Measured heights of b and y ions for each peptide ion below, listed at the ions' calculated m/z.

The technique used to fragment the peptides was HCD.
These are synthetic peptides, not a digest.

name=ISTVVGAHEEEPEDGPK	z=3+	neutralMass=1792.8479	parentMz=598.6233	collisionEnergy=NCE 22
797.373[100] = y15++ | 840.889[67] = y16++ | 697.315[66] = y13++ | 201.123[33] = b2 | 746.849[30] = y14++ | 647.781[23] = y12++ | 401.239[7] = b4 | 301.187[6] = y3
642.309[4] = y6 | 147.113[3] = y1 | 619.270[3] = y11++ | 512.259[2] = b10++
$$$$

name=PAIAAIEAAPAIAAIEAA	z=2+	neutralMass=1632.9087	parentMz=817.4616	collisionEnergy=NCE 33
808.456[100] = b9 | 1160.667[67] = b13 | 353.218[55] = b4 | 976.546[47] = b11 | 169.097[36] = b2 | 737.419[33] = b8 | 666.382[31] = b7 | 424.255[31] = b5
282.181[28] = b3 | 537.340[24] = b6 | 1089.630[17] = b12
$$$$

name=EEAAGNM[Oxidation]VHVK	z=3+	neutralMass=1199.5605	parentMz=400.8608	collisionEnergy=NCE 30
400.708[100] = y7++ | 147.113[72] = y1 | 436.226[63] = y8++ | 246.181[54] = y2 | 800.408[50] = y7 | 372.197[38] = y6++ | 383.240[34] = y3 | 482.309[34] = y4
629.344[33] = y5
$$$$

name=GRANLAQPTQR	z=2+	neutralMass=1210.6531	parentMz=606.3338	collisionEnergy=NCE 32
711.390[100] = b7 | 501.278[67] = y4 | 700.374[61] = y6 | 175.119[60] = y1 | 998.538[53] = y9 | 629.337[33] = y5 | 1037.549[32] = b10 | 927.501[30] = y8
214.130[24] = b2 | 583.331[20] = b6 | 813.458[20] = y7 | 909.490[12] = b9 | 512.294[11] = b5 | 303.178[4] = y2 | 285.167[4] = b3 | 577.823[4] = y10++
399.210[3] = b4
$$$$

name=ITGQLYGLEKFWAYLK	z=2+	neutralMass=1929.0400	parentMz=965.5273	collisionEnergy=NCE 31
1254.688[100] = y10 | 400.219[98] = b4 | 1417.751[74] = y11 | 423.260[53] = y3 | 215.139[52] = b2 | 260.197[49] = y2 | 858.461[45] = y14++ | 908.985[39] = y15++
1084.583[38] = y8 | 147.113[35] = y1 | 494.297[35] = y4 | 827.445[33] = y6 | 680.377[32] = y5 | 955.540[30] = y7 | 513.303[26] = b5 | 765.921[22] = y12++
1530.836[21] = y12 | 709.379[21] = y11++ | 733.388[17] = b7 | 1197.667[16] = y9 | 676.366[15] = b6 | 975.515[12] = b9 | 1250.678[8] = b11 | 846.472[6] = b8
1507.794[5] = b13 | 892.475[4] = b15++
$$$$

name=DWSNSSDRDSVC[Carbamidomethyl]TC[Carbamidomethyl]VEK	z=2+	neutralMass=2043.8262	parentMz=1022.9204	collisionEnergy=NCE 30
965.407[100] = y16++ | 1249.508[24] = b11 | 276.155[24] = y2 | 872.367[22] = y15++ | 796.333[18] = y6 | 636.302[15] = y5 | 982.433[15] = y8 | 535.254[15] = y4
147.113[14] = y1 | 1063.408[7] = b9 | 1409.539[7] = b12 | 375.224[7] = y3 | 302.114[6] = b2 | 828.851[6] = y14++ | 389.146[5] = b3 | 1510.586[5] = b13
1253.561[5] = y10 | 1150.440[5] = b10
$$$$

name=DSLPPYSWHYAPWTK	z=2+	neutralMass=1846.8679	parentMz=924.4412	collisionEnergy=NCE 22
766.870[100] = y12++ | 531.293[7] = y4 | 1532.732[7] = y12 | 1317.590[6] = b11 | 1435.679[5] = y11 | 866.928[5] = y14++ | 823.412[5] = y13++ | 902.452[3] = y7
1175.563[2] = y9 | 602.330[2] = y5 | 1246.553[2] = b10 | 316.150[2] = b3 | 1088.531[2] = y8 | 765.393[1] = y6 | 718.343[1] = y11++ | 413.203[1] = b4
248.160[1] = y2 | 946.430[1] = b8 | 1083.489[1] = b9 | 760.351[1] = b7 | 1338.627[1] = y10 | 673.319[1] = b6 | 851.388[1] = b14++ | 203.066[1] = b2
147.113[1] = y1 | 1701.770[1] = b14 | 1600.722[1] = b13
$$$$